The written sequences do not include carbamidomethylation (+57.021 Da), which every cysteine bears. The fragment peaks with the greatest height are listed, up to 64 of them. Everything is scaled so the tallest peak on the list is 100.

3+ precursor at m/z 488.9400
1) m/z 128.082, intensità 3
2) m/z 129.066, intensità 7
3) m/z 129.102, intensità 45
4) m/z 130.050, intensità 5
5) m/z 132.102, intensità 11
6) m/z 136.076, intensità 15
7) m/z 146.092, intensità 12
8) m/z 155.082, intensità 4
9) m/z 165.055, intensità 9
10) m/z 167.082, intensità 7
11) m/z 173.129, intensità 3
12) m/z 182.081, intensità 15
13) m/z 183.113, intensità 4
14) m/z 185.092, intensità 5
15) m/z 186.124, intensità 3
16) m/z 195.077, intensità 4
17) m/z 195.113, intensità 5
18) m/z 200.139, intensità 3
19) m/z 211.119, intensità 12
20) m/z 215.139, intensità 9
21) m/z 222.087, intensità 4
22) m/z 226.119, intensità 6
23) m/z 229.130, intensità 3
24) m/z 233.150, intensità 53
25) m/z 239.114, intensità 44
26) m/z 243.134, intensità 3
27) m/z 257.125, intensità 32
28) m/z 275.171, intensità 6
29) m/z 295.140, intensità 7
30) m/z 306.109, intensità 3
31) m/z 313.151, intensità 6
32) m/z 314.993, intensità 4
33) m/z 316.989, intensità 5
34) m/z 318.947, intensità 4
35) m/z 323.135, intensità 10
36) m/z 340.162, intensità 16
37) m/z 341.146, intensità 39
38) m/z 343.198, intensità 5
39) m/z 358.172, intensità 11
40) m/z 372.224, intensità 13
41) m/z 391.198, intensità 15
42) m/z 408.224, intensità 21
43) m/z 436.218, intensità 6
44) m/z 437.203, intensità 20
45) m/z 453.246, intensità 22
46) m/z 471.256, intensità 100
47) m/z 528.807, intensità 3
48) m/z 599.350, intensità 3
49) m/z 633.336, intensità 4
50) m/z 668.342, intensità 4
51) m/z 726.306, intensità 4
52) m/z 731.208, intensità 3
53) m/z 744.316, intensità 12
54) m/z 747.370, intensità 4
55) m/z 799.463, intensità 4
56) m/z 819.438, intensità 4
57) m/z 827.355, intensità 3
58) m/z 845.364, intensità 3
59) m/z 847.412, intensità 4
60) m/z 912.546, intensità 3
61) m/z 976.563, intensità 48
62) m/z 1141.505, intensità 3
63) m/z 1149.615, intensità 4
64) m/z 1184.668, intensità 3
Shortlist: no reliable match
Neutral mass: 1463.798 Da

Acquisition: Derived from Caenorhabditis elegans. Sample details: strain: syp-4::ha(ie29); gfp::cosa-1(meIs8); genotype: HA-tagged SYP-4, GFP-tagged COSA-1; material: meiotic nuclei from germline; time: young adult (48 hours after L1); medium: peptone-enriched nematode growth medium with E. coli OP50; treatment: bait: anti-HA antibody (SYP-4::HA); extract: anti-HA immunoprecipitation, in-gel digestion. Peptides were produced with chymotrypsin as the protease.